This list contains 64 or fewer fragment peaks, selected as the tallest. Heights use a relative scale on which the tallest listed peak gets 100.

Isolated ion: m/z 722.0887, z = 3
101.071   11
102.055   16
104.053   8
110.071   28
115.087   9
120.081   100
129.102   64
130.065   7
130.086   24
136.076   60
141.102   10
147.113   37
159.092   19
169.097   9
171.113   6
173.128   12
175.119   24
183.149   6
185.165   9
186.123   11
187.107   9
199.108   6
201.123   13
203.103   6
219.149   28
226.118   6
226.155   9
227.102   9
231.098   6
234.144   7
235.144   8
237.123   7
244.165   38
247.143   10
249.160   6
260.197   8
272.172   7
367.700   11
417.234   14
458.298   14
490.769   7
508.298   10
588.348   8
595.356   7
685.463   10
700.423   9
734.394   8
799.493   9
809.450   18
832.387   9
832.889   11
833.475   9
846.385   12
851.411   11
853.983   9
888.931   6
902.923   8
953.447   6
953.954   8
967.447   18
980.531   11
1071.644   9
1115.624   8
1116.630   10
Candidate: RTHLPEVFLSK[Carbamidomethyl]VLEPTLK (prob. 75%) or another sequence or form (prob. 25%)
Fragment matches:
101.071   11 ?
102.055   16 imm E
104.053   8 ?
110.071   28 imm H
115.087   9 ?
120.081   100 imm F
129.102   64 y1-H2O+
130.065   7 ?
130.086   24 y1-NH3+
136.076   60 ?
141.102   10 ?
147.113   37 y1+
159.092   19 ?
169.097   9 ?
171.113   6 ?
173.128   12 ?
175.119   24 ?
183.149   6 ?
185.165   9 ?
186.123   11 ?
187.107   9 ?
199.108   6 ?
201.123   13 ?
203.103   6 ?
219.149   28 ?
226.118   6 ?
226.155   9 ?
227.102   9 ?
231.098   6 ?
234.144   7 ?
235.144   8 ?
237.123   7 ?
244.165   38 ?
247.143   10 ?
249.160   6 ?
260.197   8 y2+
272.172   7 ?
367.700   11 b6++
417.234   14 b7++
458.298   14 y4+
490.769   7 b8++
508.298   10 b4+
588.348   8 ?
595.356   7 ?
685.463   10 ?
700.423   9 y6+
734.394   8 b6+
799.493   9 y7+
809.450   18 ?
832.387   9 ?
832.889   11 ?
833.475   9 ?
846.385   12 ?
851.411   11 ?
853.983   9 b14++
888.931   6 ?
902.923   8 ?
953.447   6 ?
953.954   8 ?
967.447   18 ?
980.531   11 b8+
1071.644   9 y9+
1115.624   8 ?
1116.630   10 ?

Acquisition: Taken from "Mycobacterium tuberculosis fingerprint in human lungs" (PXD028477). The study covers Homo sapiens and Mycobacterium tuberculosis H37Rv. Sample conditions: material: exhaled breath condensate; extract: total protein, trypsin digest. The peptides result from digestion with trypsin. Spectrometer: Q Exactive HF-X.